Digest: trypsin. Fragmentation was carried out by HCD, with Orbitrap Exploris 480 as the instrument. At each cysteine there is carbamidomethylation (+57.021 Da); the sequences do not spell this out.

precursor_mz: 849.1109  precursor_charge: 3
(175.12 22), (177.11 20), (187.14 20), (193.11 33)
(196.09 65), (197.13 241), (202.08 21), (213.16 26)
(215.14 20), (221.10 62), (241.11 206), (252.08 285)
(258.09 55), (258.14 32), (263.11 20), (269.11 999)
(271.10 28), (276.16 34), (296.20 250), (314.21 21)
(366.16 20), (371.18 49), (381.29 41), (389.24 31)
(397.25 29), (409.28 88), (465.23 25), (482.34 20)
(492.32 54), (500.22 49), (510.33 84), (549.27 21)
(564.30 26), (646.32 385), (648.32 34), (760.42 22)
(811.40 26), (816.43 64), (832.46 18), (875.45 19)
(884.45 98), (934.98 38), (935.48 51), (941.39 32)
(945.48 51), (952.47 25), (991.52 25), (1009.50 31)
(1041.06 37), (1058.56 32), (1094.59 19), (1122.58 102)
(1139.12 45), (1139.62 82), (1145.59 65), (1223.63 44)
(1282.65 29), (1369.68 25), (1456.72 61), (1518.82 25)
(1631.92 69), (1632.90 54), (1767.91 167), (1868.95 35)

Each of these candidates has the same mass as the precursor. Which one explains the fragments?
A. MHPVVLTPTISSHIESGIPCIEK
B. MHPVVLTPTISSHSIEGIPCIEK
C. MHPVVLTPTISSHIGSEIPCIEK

B, which is MHPVVLTPTISSHSIEGIPCIEK. Looking at matched b and y ions, we get 20 for A, 22 for B and 19 for C.

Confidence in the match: secure
Peaks accounted for:
187.14: LT-CO internal
197.13: PV internal
213.16: VL internal
215.14: LT internal
241.11: a2
258.09: PC internal
258.14: y2-H2O
269.11: b2
276.16: y2
296.20: PVV internal
314.21: VLT internal
366.16: b3
371.18: IPC internal
389.24: y3
409.28: PVVL internal
465.23: b4
500.22: PCIE internal
510.33: PVVLT internal
549.27: y4
564.30: b5
646.32: y5
760.42: b7-H2O
816.43: y7
875.45: y16-H2O++
884.45: y16++
934.98: y17++
935.48: y17++ 13C
945.48: y8
991.52: y18++
1041.06: y19++
1058.56: y9
1139.12: y21++
1139.62: y21++ 13C
1145.59: y10
1282.65: y11
1369.68: y12
1456.72: y13
1767.91: y16
1868.95: y17